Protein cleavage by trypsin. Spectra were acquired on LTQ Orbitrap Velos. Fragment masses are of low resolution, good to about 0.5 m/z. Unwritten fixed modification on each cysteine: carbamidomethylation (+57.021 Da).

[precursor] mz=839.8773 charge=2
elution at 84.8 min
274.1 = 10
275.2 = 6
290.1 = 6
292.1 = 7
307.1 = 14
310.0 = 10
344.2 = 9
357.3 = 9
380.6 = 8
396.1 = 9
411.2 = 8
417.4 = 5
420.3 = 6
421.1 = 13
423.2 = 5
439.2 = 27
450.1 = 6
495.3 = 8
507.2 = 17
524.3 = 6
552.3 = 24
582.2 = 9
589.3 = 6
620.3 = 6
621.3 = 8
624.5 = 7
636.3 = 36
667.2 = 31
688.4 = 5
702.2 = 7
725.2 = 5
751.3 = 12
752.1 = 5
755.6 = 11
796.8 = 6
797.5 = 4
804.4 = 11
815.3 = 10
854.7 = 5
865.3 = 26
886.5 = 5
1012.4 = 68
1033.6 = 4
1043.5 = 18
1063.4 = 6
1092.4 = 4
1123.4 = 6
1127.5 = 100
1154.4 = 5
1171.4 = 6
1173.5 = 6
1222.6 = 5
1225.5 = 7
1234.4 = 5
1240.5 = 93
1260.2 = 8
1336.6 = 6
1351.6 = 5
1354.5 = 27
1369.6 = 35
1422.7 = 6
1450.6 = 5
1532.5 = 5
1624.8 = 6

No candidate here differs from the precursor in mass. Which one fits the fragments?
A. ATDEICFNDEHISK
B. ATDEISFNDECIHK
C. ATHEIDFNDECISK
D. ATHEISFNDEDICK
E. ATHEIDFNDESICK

Choice E (ATHEIDFNDESICK).

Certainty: firm, 99%
Fragment assignments:
* 290.1 = y2-NH3
* 292.1 = b3-H2O
* 307.1 = y2
* 310.0 = b3
* 411.2 = a4
* 420.3 = y3
* 421.1 = b4-H2O
* 439.2 = b4
* 507.2 = y4
* 524.3 = a5
* 552.3 = b5
* 636.3 = y5
* 667.2 = b6
* 751.3 = y6
* 804.4 = y13²⁺
* 865.3 = y7
* 1012.4 = y8
* 1043.5 = b9
* 1127.5 = y9
* 1154.4 = b10-H2O
* 1222.6 = y10-H2O
* 1240.5 = y10
* 1351.6 = y11-H2O
* 1354.5 = b12-H2O
* 1369.6 = y11
* 1532.5 = b13